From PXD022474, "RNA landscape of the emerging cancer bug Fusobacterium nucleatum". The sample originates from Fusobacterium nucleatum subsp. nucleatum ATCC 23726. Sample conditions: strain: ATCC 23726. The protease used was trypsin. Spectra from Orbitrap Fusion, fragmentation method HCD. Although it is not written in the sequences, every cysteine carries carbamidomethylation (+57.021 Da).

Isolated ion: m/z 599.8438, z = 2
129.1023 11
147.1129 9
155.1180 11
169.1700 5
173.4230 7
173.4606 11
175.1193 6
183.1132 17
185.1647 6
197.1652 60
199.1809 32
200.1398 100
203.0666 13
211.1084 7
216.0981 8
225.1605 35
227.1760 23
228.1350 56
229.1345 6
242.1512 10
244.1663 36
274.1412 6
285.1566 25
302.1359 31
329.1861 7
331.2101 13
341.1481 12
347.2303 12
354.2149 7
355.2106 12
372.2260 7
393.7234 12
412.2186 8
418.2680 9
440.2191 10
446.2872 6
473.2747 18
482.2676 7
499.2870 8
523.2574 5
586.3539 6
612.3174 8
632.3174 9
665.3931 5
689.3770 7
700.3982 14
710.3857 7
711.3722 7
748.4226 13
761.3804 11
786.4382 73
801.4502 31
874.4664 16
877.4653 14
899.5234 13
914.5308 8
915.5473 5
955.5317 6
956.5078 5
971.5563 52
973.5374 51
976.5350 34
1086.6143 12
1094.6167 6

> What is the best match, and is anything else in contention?
* NLGLTNITQPK (confidence 0.99)

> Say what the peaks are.
y1-H2O 129.1023; y1 147.1129; a2 200.1398; b2-NH3 211.1084; b2 228.1350; y2 244.1663; b3 285.1566; y3-H2O 354.2149; y3 372.2260; y4 473.2747; b5-NH3 482.2676; b5 499.2870; y5 586.3539; y6 700.3982; y7 801.4502; y8 914.5308; b9 955.5317; y9 971.5563

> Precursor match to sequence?
Theory gives m/z 599.8431; the error is then +1.1 ppm.

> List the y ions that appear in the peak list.
y1, y2, y3, y4, y5, y6, y7, y8 and y9.

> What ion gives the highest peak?
You are looking at a2 at m/z 200.1398, which corresponds to the first 2 residues (NL), charge 1+, minus CO.